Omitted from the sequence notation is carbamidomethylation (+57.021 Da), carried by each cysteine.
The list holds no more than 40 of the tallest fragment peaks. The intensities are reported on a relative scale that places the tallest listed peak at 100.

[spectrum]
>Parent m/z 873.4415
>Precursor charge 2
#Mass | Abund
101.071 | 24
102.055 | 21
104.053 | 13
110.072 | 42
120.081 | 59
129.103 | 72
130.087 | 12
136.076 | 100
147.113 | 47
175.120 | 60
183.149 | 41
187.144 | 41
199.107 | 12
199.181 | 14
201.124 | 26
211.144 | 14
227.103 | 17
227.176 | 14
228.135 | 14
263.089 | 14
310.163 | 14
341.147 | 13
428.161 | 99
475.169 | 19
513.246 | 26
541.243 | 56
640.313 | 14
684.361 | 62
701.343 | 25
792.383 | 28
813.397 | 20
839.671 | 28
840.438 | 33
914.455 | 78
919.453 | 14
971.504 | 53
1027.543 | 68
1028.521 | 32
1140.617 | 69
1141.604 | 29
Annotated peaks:
  175.120 y1
  684.361 y6
  813.397 y7
  914.455 y8
  1027.543 y9
  1140.617 y10
  263.089 b2
  475.169 b4-18
  701.343 b6-18
  102.055 E immonium
  104.053 M immonium
  110.072 H immonium
  120.081 F immonium
Shortlist:
1. MMETIILTEPAFHGR: very strong
Chemical formula: C77H124N20O22S2
Cleavages seen: 7 of 14
Protein: Serine/threonine-protein phosphatase (Tb05.45E22.710, Q57Z11)
Location: 154-168
Organism: Trypanosoma brucei
Order not fixed by the main ion series: E3-I5, P10-G14

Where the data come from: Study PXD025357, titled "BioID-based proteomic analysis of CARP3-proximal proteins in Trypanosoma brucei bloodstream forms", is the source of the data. The material is from Trypanosoma brucei. Sample details: material: cells; time: bloodstream form. Proteolysis was carried out with trypsin. Data acquired on Q Exactive. Multiply charged fragments may be listed at their singly charged m/z, since the data were charge-deconvoluted.